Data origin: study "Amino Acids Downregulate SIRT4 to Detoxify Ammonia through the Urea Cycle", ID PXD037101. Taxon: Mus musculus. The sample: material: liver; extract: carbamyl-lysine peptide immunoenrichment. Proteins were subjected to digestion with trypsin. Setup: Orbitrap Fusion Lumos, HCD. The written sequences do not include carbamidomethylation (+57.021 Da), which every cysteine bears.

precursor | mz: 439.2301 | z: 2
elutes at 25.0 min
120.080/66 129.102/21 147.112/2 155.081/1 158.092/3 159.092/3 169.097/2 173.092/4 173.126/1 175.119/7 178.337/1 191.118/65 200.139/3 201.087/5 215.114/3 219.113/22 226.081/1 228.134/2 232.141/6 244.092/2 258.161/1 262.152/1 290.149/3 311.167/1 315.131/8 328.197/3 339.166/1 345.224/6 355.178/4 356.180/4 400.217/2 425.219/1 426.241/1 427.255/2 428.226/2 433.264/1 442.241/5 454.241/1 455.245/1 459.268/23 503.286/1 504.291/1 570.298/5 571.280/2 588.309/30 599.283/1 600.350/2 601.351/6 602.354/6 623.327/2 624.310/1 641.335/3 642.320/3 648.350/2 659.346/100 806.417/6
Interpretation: AFAENLGR
Confidence: 99%
Mods: none | Chemical formula: C38H60N12O12 | Error: +0.3 ppm | Intensity explained: 84% | Backbone bonds with an ion: 7 of 7 | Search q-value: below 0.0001 | Order not fixed by the main ion series: none
Labelled peaks:
120.080: Imm-F
158.092: y1-NH3
173.092: int AE-CO
175.119: y1
191.118: a2
200.139: int NL-CO
201.087: int AE
215.114: y2-NH3
219.113: b2
226.081: int EN-H2O
228.134: int NL
232.141: y2
244.092: int EN
262.152: a3
290.149: b3
315.131: int AEN
328.197: y3-NH3
345.224: y3
442.241: y4-NH3
459.268: y4
570.298: y5-H2O
571.280: y5-NH3
588.309: y5
641.335: y6-H2O
642.320: y6-NH3
659.346: y6
806.417: y7